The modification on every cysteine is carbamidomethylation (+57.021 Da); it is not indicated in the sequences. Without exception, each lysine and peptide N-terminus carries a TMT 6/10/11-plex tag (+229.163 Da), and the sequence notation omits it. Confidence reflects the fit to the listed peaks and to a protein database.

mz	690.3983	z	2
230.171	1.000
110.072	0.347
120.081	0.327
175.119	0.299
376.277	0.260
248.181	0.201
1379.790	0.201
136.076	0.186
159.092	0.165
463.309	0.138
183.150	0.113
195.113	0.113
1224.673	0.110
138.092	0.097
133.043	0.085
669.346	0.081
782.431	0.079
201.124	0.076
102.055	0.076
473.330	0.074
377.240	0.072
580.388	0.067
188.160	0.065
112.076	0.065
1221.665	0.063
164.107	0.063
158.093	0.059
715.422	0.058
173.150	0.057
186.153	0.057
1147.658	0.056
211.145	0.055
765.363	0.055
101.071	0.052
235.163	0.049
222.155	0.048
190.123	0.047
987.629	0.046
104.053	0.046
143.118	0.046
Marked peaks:
175.119 y1+ +R
377.240 b1+ +F
669.346 b3+ +YE
782.431 b4+ +L
158.093 y1-NH3+
1379.790 p+
102.055 immonium E
120.081 immonium F
136.076 immonium Y
230.171 cleaved tag
Top hit: FYELVNPLR 0.98
Mods: only the fixed ones
Chemical formula: C63[13C]4H103N14[15N]O16
Intensity explained: 46%
Backbone bonds with an ion: 4 of 8
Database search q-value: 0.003
Protein's organism: Homo sapiens
Order not fixed by the main ion series: Y2-E3, V5-L8

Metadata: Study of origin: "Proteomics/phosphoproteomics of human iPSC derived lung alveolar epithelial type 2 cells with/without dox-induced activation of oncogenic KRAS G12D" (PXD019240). Origin (species): Homo sapiens. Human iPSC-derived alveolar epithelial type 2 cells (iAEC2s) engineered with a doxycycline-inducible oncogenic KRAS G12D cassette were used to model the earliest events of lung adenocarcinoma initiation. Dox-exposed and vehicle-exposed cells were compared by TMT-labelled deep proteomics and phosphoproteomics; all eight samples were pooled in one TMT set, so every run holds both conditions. Conditions of this sample: strain: iPSC line with NKX2-1 GFP and SFTPC tdTomato reporters; material: iPSC-derived alveolar epithelial type 2 cells; genotype: doxycycline-inducible KRAS G12D in AAVS1; extract: whole proteome; tmt mix: doxycycline vs vehicle. Enzymatic digestion was performed using trypsin. Recorded on Q Exactive HF-X. Charge deconvolution was applied to those fragments whose charge was readable.